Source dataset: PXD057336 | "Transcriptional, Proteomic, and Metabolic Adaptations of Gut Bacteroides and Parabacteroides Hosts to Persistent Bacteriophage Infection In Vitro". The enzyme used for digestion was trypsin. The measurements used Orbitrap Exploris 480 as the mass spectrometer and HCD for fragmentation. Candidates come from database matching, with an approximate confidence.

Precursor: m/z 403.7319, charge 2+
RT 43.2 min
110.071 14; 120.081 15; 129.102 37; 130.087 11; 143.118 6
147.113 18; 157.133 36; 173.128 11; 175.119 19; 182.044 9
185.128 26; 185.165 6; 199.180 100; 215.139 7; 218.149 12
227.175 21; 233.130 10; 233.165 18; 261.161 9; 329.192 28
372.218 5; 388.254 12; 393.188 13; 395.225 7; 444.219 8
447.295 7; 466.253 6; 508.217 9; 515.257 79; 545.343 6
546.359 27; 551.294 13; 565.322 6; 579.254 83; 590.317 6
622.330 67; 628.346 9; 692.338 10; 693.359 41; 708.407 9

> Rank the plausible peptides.
LAATQFR
Conf.: 0.90
Also possible: none

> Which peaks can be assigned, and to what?
imm. F 120.08
a2+ 157.13
y1+ 175.12
b2+ 185.13
y4+ 551.29
y5+ 622.33

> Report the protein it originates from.
Methylmalonyl Co-A mutase-associated GTPase MeaB (meaB, A0A4Q5HDL9, Bacteroides intestinalis), residues 246 to 252 (not unique: other genes encoding it, 3).

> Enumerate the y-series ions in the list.
y1, y4 and y5.

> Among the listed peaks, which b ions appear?
b2.

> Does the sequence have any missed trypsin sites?
It has none.